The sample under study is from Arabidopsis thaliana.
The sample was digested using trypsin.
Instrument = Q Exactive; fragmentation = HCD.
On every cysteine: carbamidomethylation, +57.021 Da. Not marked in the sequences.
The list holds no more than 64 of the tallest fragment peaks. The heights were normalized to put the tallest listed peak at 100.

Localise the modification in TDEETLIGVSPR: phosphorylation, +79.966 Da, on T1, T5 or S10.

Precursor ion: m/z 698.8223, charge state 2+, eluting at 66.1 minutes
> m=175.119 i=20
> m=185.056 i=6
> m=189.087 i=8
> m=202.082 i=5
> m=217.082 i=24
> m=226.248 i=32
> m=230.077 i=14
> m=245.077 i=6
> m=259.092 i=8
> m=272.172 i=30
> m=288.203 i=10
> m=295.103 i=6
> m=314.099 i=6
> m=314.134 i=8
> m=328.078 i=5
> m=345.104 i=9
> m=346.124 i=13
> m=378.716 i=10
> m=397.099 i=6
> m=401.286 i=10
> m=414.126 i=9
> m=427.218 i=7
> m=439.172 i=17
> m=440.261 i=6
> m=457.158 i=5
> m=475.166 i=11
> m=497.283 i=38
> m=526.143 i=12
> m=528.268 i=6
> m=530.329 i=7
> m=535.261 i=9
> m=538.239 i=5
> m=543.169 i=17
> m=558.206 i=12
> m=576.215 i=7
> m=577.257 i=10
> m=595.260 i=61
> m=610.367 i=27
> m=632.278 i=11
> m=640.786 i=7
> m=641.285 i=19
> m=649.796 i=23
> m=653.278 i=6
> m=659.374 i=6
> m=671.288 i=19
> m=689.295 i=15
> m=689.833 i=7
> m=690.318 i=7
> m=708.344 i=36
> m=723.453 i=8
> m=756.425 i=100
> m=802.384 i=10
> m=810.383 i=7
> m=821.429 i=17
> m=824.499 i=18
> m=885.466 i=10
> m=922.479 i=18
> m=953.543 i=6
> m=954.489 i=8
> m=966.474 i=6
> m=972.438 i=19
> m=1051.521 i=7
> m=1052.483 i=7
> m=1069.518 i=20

The ions y3+ at 439.172, y5+ at 595.260 and y6+ at 708.344 fit S10 and not T5. Ion evidence (b2+ at 217.082, y5+ at 595.260 and y6+ at 708.344) fits S10, not T1. So it is S10: TDEETLIGVS[Phospho]PR.

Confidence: firm
Fragment annotation: 175.119: y1+, 272.172: y2+, 439.172: y3+, 538.239: y4+, 595.260: y5+, 708.344: y6+, 821.429: y7+, 922.479: y8+, 1051.521: y9+, 217.082: b2+, 346.124: b3+, 475.166: b4+, 576.215: b5+, 689.295: b6+, 802.384: b7+, 440.261: y4-H3PO4+, 497.283: y5-H3PO4+, 610.367: y6-H3PO4+, 723.453: y7-H3PO4+, 824.499: y8-H3PO4+, 953.543: y9-H3PO4+, 457.158: b4-H2O+, 558.206: b5-H2O+, 671.288: b6-H2O+, 189.087: a2+, 245.077: int(DE), 259.092: int(EE)